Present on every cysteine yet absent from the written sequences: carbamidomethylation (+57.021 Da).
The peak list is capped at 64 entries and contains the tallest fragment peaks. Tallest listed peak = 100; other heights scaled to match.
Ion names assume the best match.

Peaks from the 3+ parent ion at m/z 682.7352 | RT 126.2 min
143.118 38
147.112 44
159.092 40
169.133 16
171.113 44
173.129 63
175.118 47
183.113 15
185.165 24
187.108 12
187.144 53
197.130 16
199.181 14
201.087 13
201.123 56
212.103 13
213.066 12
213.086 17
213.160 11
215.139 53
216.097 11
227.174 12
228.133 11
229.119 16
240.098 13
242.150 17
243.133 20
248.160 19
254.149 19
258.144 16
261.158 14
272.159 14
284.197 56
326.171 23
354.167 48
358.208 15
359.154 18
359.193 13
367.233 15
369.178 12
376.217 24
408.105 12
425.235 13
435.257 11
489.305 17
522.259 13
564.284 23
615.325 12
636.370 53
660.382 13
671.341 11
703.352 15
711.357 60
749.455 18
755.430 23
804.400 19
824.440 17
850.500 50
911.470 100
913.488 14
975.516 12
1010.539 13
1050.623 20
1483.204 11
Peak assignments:
284.20 b3
636.37 y5
850.50 y7
147.11 y1
171.11 b2
143.12 a2
376.22 y3
755.43 b7
1050.62 y9
248.16 y2
749.46 y6
359.15 internal TEQ
489.31 y4
358.21 y3-H2O
359.19 y3-NH3
Likeliest peptide: LGLLTEQLQSLTLFLQTK (prob. 99%)
Mods: none
Error: +3.2 ppm
Explained intensity: 29%
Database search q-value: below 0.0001

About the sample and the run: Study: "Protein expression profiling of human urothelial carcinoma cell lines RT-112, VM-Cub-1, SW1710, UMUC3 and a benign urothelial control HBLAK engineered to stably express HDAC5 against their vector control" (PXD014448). The analysed material came from Homo sapiens. Cells lysed in urea/thiourea/CHAPS buffer, proteins stacked in acrylamide gel, in-gel trypsin digestion; label-free LC-MS on Ultimate 3000 RSLC with 2 h gradient and Q Exactive Plus, data-dependent top10; MaxQuant LFQ. The sample: strain: UM-UC-3; material: cultured cells; genotype: HDAC5 overexpression (lentiviral); health: urothelial carcinoma; medium: DMEM GlutaMAX with 10% fetal calf serum. The enzyme used for digestion was trypsin. Tandem mass spectra were obtained by HCD.